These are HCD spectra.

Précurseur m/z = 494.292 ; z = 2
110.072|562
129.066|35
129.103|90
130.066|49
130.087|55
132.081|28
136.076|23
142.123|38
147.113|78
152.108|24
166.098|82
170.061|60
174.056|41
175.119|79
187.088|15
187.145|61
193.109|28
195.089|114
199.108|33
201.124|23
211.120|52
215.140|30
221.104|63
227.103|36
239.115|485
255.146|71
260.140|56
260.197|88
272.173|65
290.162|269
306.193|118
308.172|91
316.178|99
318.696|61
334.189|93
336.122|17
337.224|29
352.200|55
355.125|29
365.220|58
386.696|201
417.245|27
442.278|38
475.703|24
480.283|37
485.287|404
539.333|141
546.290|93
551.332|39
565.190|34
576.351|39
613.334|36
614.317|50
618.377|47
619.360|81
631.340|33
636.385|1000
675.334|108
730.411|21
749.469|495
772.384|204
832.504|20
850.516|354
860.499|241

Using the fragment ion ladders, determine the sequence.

The precursor m/z of 494.292 at charge 2+ translates to a neutral mass of 986.569 Da.

The y ions, taken from the C-terminus, build up from water plus a proton (19.018):
y1 175.119: +156.101 = R
y2 272.173: +97.054 = P
y4 442.278: +170.105 = perhaps A + V, or G + L/I (order unknown)
y5 539.333: +97.055 = P
y6 636.385: +97.052 = P
y7 749.469: +113.084 = L/I
y8 850.516: +101.047 = T
MH+ minus the last y ion: 137.06 = H

The b ladder begins at 1.007 (a proton) and is read from the N-terminus:
b2 239.115: +238.108 = perhaps H + T (order unknown)
b3 352.200: +113.085 = L/I

Putting the steps together: HTLPP<170.105>PR. This is not a full sequence. Any L could be I.

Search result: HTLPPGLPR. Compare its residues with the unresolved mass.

GL accounts for the 170.105 gap (calc. 170.106).
The whole peptide comes to 986.566 Da, against 986.569 measured.

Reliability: very high
What each peak is:
y1	175.119
y2	272.173
y4	442.278
y5	539.333
y6	636.385
y6++	318.696
y7	749.469
y8	850.516
b2	239.115
b3	352.200
y2-NH3	255.146
y6-NH3	619.360
y8-H2O	832.504
y8-NH3++	417.245
b2-H2O	221.104
b3-H2O	334.189
a2	211.120
p-H2O++	485.287
TL-CO internal	187.145
TL internal	215.140
LPPG internal	365.220
H immonium	110.072